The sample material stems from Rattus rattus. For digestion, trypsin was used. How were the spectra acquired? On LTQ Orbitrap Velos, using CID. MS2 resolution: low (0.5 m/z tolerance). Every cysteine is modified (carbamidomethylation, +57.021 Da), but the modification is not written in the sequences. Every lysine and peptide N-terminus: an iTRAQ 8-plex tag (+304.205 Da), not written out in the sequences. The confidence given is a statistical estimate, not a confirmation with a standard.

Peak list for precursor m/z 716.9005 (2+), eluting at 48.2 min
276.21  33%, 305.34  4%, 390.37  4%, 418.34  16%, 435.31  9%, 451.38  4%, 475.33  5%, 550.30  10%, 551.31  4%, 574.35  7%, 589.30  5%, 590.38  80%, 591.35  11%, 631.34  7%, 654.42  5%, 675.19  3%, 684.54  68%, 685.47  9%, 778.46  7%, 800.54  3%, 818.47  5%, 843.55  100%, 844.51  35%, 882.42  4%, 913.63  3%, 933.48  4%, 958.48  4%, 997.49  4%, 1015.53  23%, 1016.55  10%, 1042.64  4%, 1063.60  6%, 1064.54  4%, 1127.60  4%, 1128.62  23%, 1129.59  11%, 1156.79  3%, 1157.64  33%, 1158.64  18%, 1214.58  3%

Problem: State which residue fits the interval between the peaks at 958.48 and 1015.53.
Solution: The residue mass of glycine (G) is 57.02, which matches the gap of 57.05.

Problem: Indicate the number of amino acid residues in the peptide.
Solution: Peptide length = 10 residues.

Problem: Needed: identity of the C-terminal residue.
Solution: R = arginine.

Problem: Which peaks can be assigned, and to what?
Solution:
y2 +TR 276.21
y7 843.55
y8 +D 958.48
y9 +G 1015.53
b1 +I 418.34
b2 +G 475.33
b3 +D 590.38
b5 +PL 800.54
b6 +L 913.63
b7 +E 1042.64
b8 +D 1157.64
y9-H2O 997.49
a1 390.37
b3 isotope 591.35
y7 isotope 844.51
y9 isotope 1016.55
b8 isotope 1158.64

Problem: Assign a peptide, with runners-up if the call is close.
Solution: IGDPLLEDTR
Reliability: 99%

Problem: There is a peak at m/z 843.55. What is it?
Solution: That's y7 at m/z 843.55, in other words the last 7 residues (PLLEDTR), charge 1+.

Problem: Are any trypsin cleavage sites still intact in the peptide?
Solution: Zero missed sites.

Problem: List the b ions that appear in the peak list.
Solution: b1, b2, b3, b5, b6, b7 and b8.

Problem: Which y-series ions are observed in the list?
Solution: y2, y7, y8 and y9.